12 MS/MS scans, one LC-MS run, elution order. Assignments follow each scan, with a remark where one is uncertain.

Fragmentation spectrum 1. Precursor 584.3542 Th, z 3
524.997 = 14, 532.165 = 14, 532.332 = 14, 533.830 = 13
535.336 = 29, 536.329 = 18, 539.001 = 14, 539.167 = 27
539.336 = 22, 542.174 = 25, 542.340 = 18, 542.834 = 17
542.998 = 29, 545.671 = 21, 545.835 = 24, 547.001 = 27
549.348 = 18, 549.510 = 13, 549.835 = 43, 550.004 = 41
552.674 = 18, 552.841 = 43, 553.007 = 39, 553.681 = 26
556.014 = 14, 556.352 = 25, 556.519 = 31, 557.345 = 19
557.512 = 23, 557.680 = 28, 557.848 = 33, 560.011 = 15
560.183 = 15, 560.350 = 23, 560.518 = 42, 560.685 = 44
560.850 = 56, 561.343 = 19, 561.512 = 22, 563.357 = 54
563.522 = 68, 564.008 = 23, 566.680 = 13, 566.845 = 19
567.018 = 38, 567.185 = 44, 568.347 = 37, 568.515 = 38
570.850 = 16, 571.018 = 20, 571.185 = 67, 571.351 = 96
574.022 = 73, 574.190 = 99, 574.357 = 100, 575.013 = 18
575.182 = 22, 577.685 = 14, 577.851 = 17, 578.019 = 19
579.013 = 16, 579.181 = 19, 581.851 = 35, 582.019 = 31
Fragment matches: none made
Sequences that fit: no peptide assigned

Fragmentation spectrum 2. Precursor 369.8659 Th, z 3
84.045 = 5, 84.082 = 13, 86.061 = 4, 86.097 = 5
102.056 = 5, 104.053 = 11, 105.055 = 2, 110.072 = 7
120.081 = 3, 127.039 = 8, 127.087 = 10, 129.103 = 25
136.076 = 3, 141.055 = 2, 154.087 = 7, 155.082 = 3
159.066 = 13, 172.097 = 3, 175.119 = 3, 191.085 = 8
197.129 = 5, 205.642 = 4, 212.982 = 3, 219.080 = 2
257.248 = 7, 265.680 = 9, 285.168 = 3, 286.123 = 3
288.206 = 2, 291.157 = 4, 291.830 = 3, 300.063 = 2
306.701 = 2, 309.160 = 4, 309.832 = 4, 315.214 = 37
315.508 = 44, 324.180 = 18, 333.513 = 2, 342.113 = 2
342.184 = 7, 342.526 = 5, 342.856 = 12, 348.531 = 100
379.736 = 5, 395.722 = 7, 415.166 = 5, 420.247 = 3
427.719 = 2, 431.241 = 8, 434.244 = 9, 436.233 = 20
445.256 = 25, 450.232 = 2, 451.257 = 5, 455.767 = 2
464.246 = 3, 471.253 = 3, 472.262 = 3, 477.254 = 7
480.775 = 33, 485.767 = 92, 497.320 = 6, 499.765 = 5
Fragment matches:
y5++	315.214
y6++ +E	379.736
y7++ +M	445.256
y8++ +A	480.775
b2 +M[+15.9949]A	219.080
y5-NH3++	306.701
y8-NH3++	472.262
b2-CH4SO	155.082
b3-CH4SO	286.123
b4-CH4SO	415.166
a2	191.085
p-CH4SO+++	348.531
immonium E-H2O	84.045
immonium K-NH3	84.082
immonium E	102.056
immonium M	104.053
immonium M isotope	105.055
Sequences that fit:
- M[+15.9949]AMEKRRAV [80%]
- another sequence or form [20%]

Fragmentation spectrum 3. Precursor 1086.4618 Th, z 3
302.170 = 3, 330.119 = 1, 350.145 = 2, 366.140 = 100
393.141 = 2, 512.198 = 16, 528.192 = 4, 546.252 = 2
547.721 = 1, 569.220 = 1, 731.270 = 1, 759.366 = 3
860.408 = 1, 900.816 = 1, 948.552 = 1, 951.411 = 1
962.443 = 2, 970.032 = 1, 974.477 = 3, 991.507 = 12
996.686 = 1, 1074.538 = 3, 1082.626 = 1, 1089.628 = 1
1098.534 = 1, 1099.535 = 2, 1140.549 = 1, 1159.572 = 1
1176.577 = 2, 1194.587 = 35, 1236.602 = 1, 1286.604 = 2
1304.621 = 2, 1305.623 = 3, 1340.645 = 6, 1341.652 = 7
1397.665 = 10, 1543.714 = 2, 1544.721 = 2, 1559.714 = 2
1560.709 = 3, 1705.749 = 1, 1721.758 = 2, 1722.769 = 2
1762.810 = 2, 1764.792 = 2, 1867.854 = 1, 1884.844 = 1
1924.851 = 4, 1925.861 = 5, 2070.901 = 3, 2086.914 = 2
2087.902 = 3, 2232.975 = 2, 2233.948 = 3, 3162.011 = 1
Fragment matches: none made
Sequences that fit: none found

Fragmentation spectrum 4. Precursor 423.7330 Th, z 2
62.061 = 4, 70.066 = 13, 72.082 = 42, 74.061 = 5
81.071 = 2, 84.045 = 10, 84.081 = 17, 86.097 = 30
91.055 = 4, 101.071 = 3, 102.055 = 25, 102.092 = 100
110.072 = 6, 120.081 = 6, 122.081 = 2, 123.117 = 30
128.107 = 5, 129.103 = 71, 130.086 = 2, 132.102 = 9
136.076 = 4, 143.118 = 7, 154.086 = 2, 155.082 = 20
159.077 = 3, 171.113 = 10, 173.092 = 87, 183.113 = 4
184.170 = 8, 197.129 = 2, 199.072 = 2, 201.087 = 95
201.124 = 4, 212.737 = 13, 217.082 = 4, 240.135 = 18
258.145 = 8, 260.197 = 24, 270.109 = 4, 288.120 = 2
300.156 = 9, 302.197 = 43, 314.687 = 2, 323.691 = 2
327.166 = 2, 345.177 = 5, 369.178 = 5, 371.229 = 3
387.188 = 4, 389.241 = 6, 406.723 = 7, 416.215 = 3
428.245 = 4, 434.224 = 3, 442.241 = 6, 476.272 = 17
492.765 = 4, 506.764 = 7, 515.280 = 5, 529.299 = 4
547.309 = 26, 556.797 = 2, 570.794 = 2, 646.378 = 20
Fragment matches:
y1 +L	132.102
y2 +K	260.197
y3 +E	389.241
y4 +S	476.272
y5 +A	547.309
y6 +V	646.378
y6++	323.691
b2 +AE	201.087
b3 +V	300.156
y3-H2O	371.229
y5-H2O	529.299
y6-H2O++	314.687
a2	173.092
VA-CO internal	143.118
AS internal	159.077
VA internal	171.113
SE-H2O internal	199.072
SE internal	217.082
EK-H2O internal	240.135
EK internal	258.145
ASE-H2O internal	270.109
ASE internal	288.120
SEK-H2O internal	327.166
SEK internal	345.177
EVAS internal	387.188
ASEK internal	416.215
immonium V	72.082
immonium E-H2O	84.045
immonium K-NH3	84.081
immonium L/I	86.097
immonium E	102.055
Sequences that fit:
- AEVASEKL [98%]
Precursor error: +2.4 ppm
Matched intensity: 56%

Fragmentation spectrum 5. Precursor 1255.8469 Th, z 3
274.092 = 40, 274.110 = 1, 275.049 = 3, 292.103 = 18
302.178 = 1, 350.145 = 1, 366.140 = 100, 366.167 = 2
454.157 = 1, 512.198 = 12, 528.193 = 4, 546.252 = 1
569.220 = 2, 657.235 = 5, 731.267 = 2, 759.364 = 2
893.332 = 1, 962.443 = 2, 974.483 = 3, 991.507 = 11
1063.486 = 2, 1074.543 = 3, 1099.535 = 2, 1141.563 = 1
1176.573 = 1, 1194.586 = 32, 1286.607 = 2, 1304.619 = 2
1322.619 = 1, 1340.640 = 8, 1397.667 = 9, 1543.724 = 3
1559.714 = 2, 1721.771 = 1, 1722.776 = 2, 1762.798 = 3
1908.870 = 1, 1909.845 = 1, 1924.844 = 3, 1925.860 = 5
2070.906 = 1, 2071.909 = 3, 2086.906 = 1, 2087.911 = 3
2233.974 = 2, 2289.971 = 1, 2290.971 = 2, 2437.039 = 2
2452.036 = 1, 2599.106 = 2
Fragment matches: none made
Sequences that fit: unassigned

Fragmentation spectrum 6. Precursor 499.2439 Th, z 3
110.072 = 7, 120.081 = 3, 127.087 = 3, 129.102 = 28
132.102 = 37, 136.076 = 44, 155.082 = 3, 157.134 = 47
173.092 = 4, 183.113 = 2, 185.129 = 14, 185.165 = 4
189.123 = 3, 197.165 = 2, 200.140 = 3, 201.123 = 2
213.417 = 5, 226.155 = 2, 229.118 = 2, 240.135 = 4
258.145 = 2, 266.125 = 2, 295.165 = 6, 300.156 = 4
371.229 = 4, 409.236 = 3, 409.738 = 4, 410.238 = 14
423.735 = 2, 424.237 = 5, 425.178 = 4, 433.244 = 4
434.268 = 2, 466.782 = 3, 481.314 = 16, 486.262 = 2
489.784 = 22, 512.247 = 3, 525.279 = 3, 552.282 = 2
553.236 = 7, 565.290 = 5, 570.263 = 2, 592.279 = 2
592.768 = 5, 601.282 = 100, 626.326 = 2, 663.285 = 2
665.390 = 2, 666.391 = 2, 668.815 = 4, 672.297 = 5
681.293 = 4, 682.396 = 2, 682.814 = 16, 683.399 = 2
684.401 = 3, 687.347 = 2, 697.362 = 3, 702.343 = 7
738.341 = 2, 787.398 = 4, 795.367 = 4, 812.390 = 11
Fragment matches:
y1 +L	132.102
y2 +Y	295.165
b6	702.343
b12++	601.282
b13++ +Y	682.814
b12-H2O++	592.279
b12-NH3++	592.768
IS-H2O internal	183.113
IS internal	201.123
immonium Y	136.076
Sequences that fit:
- REISTDGRGGGDYL [90%]
Precursor error: +2.4 ppm
Matched intensity: 42%

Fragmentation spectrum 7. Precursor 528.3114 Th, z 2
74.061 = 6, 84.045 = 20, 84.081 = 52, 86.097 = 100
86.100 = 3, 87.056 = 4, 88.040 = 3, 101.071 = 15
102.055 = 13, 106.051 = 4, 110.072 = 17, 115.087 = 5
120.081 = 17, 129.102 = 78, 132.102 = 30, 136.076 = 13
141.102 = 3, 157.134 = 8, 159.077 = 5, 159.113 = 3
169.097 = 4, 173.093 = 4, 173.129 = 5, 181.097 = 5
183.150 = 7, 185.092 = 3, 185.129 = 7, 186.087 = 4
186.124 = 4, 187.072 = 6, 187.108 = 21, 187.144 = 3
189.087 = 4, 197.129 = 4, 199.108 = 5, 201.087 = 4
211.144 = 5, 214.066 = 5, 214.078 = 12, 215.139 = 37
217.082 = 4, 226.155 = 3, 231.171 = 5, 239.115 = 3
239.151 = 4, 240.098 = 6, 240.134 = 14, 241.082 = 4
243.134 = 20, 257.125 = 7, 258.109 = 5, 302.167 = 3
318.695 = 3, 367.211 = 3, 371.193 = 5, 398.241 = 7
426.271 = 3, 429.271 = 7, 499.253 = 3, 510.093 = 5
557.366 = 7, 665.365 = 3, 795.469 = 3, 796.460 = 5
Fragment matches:
y1 +I	132.102
y2 +V	231.171
y4 +PT	429.271
y5 +K	557.366
b2 +LE	243.134
b3 +Q	371.193
b4 +Q	499.253
y7-H2O	795.469
y7-NH3	796.460
y7-H2O++	398.241
a2	215.139
KPTV internal	426.271
immonium T	74.061
immonium E-H2O	84.045
immonium K-NH3	84.081
immonium L/I	86.097
immonium Q	101.071
immonium E	102.055
Sequences that fit:
- LEQQKPTVI [90%]
Precursor error: +5.7 ppm
Matched intensity: 50%

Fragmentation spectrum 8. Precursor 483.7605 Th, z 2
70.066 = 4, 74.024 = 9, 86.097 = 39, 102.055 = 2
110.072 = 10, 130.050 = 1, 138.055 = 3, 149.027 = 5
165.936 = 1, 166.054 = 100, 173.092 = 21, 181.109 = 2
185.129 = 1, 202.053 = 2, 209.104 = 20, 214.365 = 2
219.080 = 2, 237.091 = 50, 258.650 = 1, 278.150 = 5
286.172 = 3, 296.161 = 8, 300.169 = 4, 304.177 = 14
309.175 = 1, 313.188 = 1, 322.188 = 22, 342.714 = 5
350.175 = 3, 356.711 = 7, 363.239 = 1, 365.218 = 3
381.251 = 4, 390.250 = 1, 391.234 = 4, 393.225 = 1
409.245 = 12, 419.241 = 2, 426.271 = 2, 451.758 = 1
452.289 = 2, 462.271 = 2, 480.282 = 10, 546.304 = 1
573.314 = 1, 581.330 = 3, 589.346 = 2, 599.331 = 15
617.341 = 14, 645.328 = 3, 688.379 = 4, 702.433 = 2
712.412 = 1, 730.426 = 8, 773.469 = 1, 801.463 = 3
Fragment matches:
y1 +M[+15.9949]	166.054
y2 +A	237.091
y3 +L	350.175
y6 +PPT	645.328
b2 +HA	209.104
b3 +I	322.188
b4 +P	419.241
b5++ +P	258.650
b6 +T	617.341
b6++	309.175
b7 +L	730.426
b8 +A	801.463
y1-CH4SO	102.055
y2-CH4SO	173.092
y2-H2O	219.080
y6-CH4SO	581.330
b3-H2O	304.177
b6-H2O	599.331
b6-H2O++	300.169
b7-H2O	712.412
b7-H2O++	356.711
a2	181.109
a6	589.346
a7	702.433
a8	773.469
p-CH4SO++	451.758
AI internal	185.129
PPT-H2O internal	278.150
PPT internal	296.161
IPPT internal	409.245
PPTLA internal	480.282
immonium P	70.066
immonium L/I	86.097
immonium H	110.072
Sequences that fit:
- HAIPPTLAM[+15.9949] [98%]
Precursor error: +6.2 ppm
Matched intensity: 87%

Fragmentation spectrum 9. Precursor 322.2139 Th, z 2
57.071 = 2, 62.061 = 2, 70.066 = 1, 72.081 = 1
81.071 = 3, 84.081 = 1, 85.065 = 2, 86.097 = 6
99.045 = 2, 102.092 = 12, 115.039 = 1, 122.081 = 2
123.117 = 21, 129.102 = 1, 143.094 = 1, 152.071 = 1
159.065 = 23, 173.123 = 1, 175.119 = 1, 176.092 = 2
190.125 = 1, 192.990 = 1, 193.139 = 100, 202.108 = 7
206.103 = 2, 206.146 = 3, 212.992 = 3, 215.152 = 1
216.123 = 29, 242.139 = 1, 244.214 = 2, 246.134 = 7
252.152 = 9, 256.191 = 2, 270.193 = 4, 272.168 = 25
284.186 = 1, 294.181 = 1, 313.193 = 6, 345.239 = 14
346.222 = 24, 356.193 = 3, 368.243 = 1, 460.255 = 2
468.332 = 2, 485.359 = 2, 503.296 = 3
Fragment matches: none made
Sequences that fit: no reliable match

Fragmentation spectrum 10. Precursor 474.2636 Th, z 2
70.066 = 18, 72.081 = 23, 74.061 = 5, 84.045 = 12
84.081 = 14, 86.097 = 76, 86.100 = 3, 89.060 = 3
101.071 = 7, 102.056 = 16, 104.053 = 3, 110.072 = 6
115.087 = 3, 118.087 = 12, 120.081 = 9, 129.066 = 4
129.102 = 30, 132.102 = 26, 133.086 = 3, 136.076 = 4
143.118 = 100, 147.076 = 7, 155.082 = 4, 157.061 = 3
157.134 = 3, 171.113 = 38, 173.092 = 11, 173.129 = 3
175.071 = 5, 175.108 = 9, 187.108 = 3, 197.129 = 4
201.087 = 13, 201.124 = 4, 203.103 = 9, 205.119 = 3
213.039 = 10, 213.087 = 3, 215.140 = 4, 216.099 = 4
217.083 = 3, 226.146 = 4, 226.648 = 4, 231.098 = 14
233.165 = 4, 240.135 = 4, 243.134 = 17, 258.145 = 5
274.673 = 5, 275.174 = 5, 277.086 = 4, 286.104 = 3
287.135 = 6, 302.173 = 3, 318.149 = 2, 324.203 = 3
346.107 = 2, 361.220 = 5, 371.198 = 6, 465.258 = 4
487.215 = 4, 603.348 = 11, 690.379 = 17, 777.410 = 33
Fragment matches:
y1 +V	118.087
y2 +S	205.119
y3 +R	361.220
y5 +EL	603.348
y6 +S	690.379
y7 +S	777.410
b2 +GL	171.113
b3 +S	258.145
y2-H2O	187.108
b3-H2O	240.135
a2	143.118
p-H2O++	465.258
SS-CO internal	147.076
SS-H2O internal	157.061
LS-CO internal	173.129
SS internal	175.071
LS internal	201.124
EL-CO internal	215.140
SE internal	217.083
EL internal	243.134
immonium V	72.081
immonium E-H2O	84.045
immonium L/I	86.097
immonium E	102.056
Sequences that fit:
- GLSSELRSV [95%]
Precursor error: +4.5 ppm
Matched intensity: 60%

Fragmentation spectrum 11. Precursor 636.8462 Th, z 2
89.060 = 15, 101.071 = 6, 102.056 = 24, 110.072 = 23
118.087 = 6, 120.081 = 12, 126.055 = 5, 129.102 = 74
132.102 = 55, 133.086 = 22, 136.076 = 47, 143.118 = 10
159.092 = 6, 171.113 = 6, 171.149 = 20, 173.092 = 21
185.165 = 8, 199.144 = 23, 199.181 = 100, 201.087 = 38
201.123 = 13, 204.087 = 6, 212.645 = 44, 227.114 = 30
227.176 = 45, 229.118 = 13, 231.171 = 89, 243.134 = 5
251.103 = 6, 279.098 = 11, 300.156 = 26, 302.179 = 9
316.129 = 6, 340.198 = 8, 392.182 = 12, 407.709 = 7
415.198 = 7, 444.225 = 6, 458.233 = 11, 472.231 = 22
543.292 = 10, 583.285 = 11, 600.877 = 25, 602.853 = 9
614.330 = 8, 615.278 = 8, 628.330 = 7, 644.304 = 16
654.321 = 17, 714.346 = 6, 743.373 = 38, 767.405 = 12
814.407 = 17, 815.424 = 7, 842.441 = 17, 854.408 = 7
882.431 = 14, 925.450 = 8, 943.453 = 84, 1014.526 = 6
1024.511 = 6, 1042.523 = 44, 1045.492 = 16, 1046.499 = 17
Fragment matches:
y1 +L	132.102
y2 +V	231.171
b2 +AE	201.087
b5 +KWE	644.304
b6 +V	743.373
b7 +A	814.407
b7++	407.709
b8 +E	943.453
b8++	472.231
b9 +V	1042.523
b8-H2O	925.450
b9-H2O	1024.511
a2	173.092
a9	1014.526
p-NH3++	628.330
EVA internal	300.156
WEV internal	415.198
EKW internal	444.225
KWEV internal	543.292
immonium E	102.056
immonium W	159.092
Sequences that fit:
- AEKWEVAEVVL [98%]
Precursor error: +1.3 ppm
Matched intensity: 41%

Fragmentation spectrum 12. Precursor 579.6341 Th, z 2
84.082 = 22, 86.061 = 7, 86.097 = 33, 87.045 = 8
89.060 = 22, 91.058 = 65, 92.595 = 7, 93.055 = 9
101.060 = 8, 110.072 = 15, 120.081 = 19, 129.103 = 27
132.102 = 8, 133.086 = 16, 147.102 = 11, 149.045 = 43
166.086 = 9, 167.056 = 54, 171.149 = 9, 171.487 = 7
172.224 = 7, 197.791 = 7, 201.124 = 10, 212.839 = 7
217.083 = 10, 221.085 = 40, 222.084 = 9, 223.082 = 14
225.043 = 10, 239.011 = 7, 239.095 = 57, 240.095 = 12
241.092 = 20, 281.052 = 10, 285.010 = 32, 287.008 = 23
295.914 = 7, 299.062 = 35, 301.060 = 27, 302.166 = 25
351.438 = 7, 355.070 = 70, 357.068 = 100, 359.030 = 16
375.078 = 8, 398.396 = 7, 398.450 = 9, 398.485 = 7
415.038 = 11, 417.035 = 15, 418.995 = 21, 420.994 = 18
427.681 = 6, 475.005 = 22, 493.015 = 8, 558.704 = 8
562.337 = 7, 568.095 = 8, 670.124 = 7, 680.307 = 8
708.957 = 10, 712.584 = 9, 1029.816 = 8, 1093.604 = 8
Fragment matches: none made
Sequences that fit: no reliable match

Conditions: The sample was taken from Homo sapiens. Experimental condition: strain: HAP1; material: cultured cells; extract: HLA class I immunopeptides (W6/32 immunoprecipitation). No protease digestion was performed before the peptides were measured. Spectra were acquired by HCD fragmentation; the instrument was Q Exactive HF.